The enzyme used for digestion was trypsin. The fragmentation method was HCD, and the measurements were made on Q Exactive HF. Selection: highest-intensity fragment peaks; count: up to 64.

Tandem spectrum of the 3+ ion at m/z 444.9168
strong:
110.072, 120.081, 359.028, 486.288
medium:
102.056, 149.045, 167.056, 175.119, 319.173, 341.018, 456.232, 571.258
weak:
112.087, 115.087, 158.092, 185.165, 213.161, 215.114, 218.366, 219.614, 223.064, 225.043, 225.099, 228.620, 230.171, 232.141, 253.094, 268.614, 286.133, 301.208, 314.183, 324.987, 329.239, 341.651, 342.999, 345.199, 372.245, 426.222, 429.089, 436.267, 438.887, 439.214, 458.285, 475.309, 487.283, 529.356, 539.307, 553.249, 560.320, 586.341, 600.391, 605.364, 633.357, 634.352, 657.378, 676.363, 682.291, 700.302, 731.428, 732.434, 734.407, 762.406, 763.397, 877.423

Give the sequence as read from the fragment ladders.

The neutral mass is 1331.729 Da for the 3+ precursor at m/z 444.9168.

y series from the C-terminal end, starting value H2O + H+ (19.018):
y1 175.119: +156.101 = R
y3 426.222: +251.103 = possibly H + N (order not shown)
y4 539.307: +113.085 = L/I
y5 676.363: +137.056 = H
The gap from the last y ion to the whole peptide (MH+) is 656.37, which corresponds to an open gap

b-ion ladder, read starting at the N-terminus, from a single proton (1.007):
b1 345.199: +344.192 = D with the terminal +229.16
b2 458.285: +113.086 = L/I
b3 586.341: +128.056 = Q
b4 657.378: +71.037 = A

Reading, N- to C-terminus: (tmt)-DLQAHL(251.103 Da)R (unresolved stretches are given as masses). Read L as L or I.

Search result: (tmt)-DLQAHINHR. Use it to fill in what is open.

NH accounts for the 251.103 gap (calc. 251.102).
The whole peptide comes to 1331.726 Da, against 1331.729 measured.

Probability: 99%
Assignments: immonium H (110.072) | immonium R-NH3 (112.087) | y1-NH3 (158.092) | y1 (175.119) | cleaved tag (230.171) | b1 (345.199) | y3 (426.222) | b2 (458.285) | y4 (539.307) | b3 (586.341) | b4 (657.378) | y5 (676.363)